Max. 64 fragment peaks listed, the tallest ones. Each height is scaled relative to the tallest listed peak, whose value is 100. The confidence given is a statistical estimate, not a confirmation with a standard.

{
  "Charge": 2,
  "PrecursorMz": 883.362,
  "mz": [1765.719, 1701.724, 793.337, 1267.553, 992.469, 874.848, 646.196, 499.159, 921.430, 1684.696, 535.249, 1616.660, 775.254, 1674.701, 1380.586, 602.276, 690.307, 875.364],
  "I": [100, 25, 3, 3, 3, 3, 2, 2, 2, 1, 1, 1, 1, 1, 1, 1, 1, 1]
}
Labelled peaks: y4 at 535.249 | y6 +EE at 793.337 | y7 +K at 921.430 | y8 +A at 992.469 | y10 +M(+15.99)Q at 1267.553 | b4 at 499.159 | b5 +M(+15.99) at 646.196 | y11-NH3++ at 690.307 | parent-NH3++ at 874.848 | parent at 1765.719
Putative IDs:
  (-17.03)-QEEEM(+15.99)QAKEEEMQK 90%
Modifications: cyclisation to pyroglutamate on the N-terminus and oxidation on M5
Chemical formula: C70H112N18O31S2
Intensity explained: 78%
From protein: Myosin-11 (Myh11, O08638)
Residues: 850-863
Protein's organism: Mus musculus
Neutral mass: 1764.709 Da

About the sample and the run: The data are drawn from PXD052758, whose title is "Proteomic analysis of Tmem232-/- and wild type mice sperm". Sample organism: Mus musculus. The sample was digested using trypsin. Instrument: timsTOF Pro. Charge deconvolution was applied to those fragments whose charge was readable.